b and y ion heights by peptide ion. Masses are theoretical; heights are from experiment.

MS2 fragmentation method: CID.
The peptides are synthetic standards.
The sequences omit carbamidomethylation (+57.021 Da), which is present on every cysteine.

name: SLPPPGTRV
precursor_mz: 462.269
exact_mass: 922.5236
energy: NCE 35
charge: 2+
moz: [201.123, 362.211, 395.229, 626.362, 723.415]
h: [20, 1000, 10, 20, 40]
ion: ["b2+", "y7++", "b4+", "y6+", "y7+"]

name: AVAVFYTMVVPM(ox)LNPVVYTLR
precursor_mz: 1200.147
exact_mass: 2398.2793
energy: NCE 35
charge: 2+
moz: [552.314, 651.382, 847.504, 883.438, 961.547, 982.507, 1074.631, 1081.575, 1318.719, 1417.787, 1438.747, 1516.856, 1552.790, 1647.896, 1748.911, 1847.980]
h: [50, 20, 70, 90, 60, 260, 10, 300, 1000, 250, 20, 80, 20, 20, 20, 30]
ion: ["y4+", "y5+", "y7+", "b8+", "y8+", "b9+", "y9+", "b10+", "y11+", "y12+", "b13+", "y13+", "b14+", "y14+", "b16+", "b17+"]

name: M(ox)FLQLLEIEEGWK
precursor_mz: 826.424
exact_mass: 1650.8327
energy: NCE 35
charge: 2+
moz: [295.111, 333.192, 390.214, 408.195, 502.258, 519.256, 536.254, 648.299, 649.338, 679.372, 761.383, 762.422, 890.425, 891.464, 1003.509, 1004.549, 1116.594, 1133.591, 1244.652, 1262.634, 1319.655, 1357.736, 1504.805, 1505.734]
h: [190, 30, 180, 440, 30, 280, 200, 480, 520, 30, 530, 520, 900, 500, 1000, 570, 730, 180, 810, 140, 60, 350, 40, 220]
ion: ["b2+", "y2+", "y3+", "b3+", "y8++", "y4+", "b4+", "y5+", "b5+", "y11++", "y6+", "b6+", "y7+", "b7+", "y8+", "b8+", "y9+", "b9+", "y10+", "b10+", "b11+", "y11+", "y12+", "b12+"]

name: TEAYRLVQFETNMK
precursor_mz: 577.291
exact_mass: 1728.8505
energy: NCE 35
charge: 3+
moz: [231.098, 302.135, 385.181, 417.229, 449.210, 465.198, 481.259, 493.244, 498.745, 555.287, 619.314, 621.299, 622.286, 633.337, 669.838, 714.869, 726.859, 734.383, 750.387, 769.355, 792.380, 814.909, 833.452, 897.413, 961.510]
h: [100, 30, 30, 40, 30, 10, 60, 40, 20, 80, 20, 20, 50, 40, 20, 160, 30, 60, 1000, 110, 20, 30, 40, 70, 20]
ion: ["b2+", "b3+", "y6++", "b7++", "y7++", "b4+", "b8++", "y4+", "y8++", "y9++", "b10++", "b5+", "y5+", "y10++", "b11++", "y11++", "b12++", "b6+", "y12++", "y6+", "b13++", "y13++", "b7+", "y7+", "b8+"]

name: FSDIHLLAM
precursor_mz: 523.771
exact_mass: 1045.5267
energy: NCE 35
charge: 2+
moz: [150.058, 221.095, 235.108, 292.665, 334.180, 350.135, 406.720, 413.727, 447.264, 449.245, 450.236, 463.219, 584.323, 600.278, 697.407, 713.362, 812.433, 826.446, 897.483, 899.466]
h: [90, 490, 110, 10, 40, 50, 10, 50, 50, 290, 10, 30, 100, 90, 50, 130, 250, 1000, 980, 100]
ion: ["y1+", "y2+", "b2+", "y5++", "y3+", "b3+", "y7++", "b7++", "y4+", "b8++", "y8++", "b4+", "y5+", "b5+", "y6+", "b6+", "y7+", "b7+", "b8+", "y8+"]

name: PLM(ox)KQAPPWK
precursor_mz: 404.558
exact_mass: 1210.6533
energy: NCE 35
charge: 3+
moz: [147.113, 211.144, 243.641, 264.152, 299.671, 307.670, 333.192, 343.189, 358.180, 363.700, 391.715, 427.748, 430.245, 440.241, 486.274, 501.266, 527.298, 533.281, 557.807, 598.335, 685.370, 726.393]
h: [130, 130, 43, 457, 109, 152, 87, 457, 261, 109, 348, 87, 348, 22, 283, 435, 1000, 239, 370, 304, 109, 22]
ion: ["y1+", "b2+", "b4++", "y4++", "y5++", "b5++", "y2+", "b6++", "b3+", "y6++", "b7++", "y7++", "y3+", "b8++", "b4+", "y8++", "y4+", "b9++", "y9++", "y5+", "b6+", "y6+"]

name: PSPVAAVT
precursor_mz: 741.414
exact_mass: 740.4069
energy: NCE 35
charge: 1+
moz: [381.213, 452.250, 523.287, 557.329, 622.356]
h: [40, 70, 220, 40, 1000]
ion: ["b4+", "b5+", "b6+", "y6+", "b7+"]

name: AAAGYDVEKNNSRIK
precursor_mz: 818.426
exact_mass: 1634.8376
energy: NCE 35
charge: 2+
moz: [271.140, 416.298, 430.259, 434.203, 503.330, 544.315, 549.230, 601.828, 617.373, 648.299, 683.360, 688.831, 711.870, 731.416, 745.373, 747.389, 777.341, 782.908, 859.511, 905.436, 988.553, 1019.479, 1087.622, 1133.522, 1202.649, 1220.554, 1365.712, 1376.655, 1422.734, 1493.771]
h: [31, 46, 31, 62, 123, 108, 154, 154, 246, 185, 323, 584, 477, 1000, 415, 861, 123, 169, 677, 46, 662, 77, 662, 77, 385, 31, 62, 31, 62, 31]
ion: ["b4+", "y3+", "y7++", "b5+", "y4+", "y9++", "b6+", "y10++", "y5+", "b7+", "y11++", "b13++", "y12++", "y6+", "b14++", "y13++", "b8+", "y14++", "y7+", "b9+", "y8+", "b10+", "y9+", "b11+", "y10+", "b12+", "y11+", "b13+", "y12+", "y13+"]

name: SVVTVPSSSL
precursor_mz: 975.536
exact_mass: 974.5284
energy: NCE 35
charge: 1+
moz: [486.292, 490.251, 589.319, 690.367, 757.409, 789.435, 844.441]
h: [40, 1000, 80, 40, 70, 20, 140]
ion: ["b5+", "y5+", "y6+", "y7+", "b8+", "y8+", "b9+"]

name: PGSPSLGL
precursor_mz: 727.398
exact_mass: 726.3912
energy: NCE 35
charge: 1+
moz: [242.114, 302.207, 339.166, 389.239, 426.198, 486.292, 539.282, 573.324, 596.304, 630.346]
h: [50, 70, 80, 20, 90, 1000, 470, 250, 380, 30]
ion: ["b3+", "y3+", "b4+", "y4+", "b5+", "y5+", "b6+", "y6+", "b7+", "y7+"]